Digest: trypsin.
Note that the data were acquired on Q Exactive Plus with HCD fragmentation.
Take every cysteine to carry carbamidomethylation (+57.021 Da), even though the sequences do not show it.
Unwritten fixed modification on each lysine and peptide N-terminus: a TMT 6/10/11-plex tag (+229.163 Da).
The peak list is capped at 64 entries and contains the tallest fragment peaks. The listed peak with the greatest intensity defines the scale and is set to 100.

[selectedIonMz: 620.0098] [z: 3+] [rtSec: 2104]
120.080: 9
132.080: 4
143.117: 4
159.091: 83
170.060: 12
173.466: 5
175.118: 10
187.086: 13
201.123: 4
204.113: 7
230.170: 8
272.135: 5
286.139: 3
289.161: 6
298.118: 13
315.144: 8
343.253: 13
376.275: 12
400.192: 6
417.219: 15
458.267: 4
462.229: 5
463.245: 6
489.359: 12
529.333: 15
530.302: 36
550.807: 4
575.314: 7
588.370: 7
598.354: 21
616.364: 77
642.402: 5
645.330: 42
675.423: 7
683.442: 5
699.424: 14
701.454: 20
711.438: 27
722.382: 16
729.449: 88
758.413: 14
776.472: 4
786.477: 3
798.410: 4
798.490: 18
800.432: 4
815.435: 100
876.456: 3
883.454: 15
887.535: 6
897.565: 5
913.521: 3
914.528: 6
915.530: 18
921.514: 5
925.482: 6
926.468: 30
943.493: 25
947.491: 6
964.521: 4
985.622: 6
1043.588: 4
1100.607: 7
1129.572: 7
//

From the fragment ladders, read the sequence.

Precursor: m/z 620.0098; charge: 3+; neutral mass: 1857.008 Da.

The y series is read from the C-terminus and starts from water plus a proton (19.018):
y1 175.118: +156.100 = R
y2 289.161: +114.043 = N
y3 417.219: +128.058 = Q
y4 530.302: +113.083 = L/I
y5 645.330: +115.028 = D
y6 758.413: +113.083 = L/I
y7 815.435: +57.022 = G
y8 943.493: +128.058 = Q
y9 1129.572: +186.079 = W
Remainder from the last y ion to MH+: 728.44 = an unassigned stretch

In the b series, reading runs from the N-terminus and begins at a proton (1.007):
b1 343.253: +342.246 = L/I with the terminal +229.16
b2 529.333: +186.080 = W
b3 616.364: +87.031 = S
b4 729.449: +113.085 = L/I
b5 915.530: +186.081 = W
b6 1043.588: +128.058 = Q
b7 1100.607: +57.019 = G

Peptide match LWSIWQGLDIQNR; calc. mass 1857.010 Da. The masses do not tell L from I, so that choice is not read from the ladders.

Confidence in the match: 99%
Marked peaks: y1 = 175.118; y2 = 289.161; y3 = 417.219; y4 = 530.302; y5 = 645.330; y6 = 758.413; y7 = 815.435; y8 = 943.493; y9 = 1129.572; b1 = 343.253; b2 = 529.333; b3 = 616.364; b4 = 729.449; b5 = 915.530; b6 = 1043.588; b7 = 1100.607; y2-NH3 = 272.135; y3-NH3 = 400.192; y7-NH3 = 798.410; y8-H2O = 925.482; y8-NH3 = 926.468; y8-H2O^2+ = 463.245; b3-H2O = 598.354; b4-H2O = 711.438; a3 = 588.370; a4 = 701.454; a5 = 887.535; internal SI = 201.123; internal GLD = 286.139; internal WQ = 315.144; W immonium = 159.091; intact tag = 230.170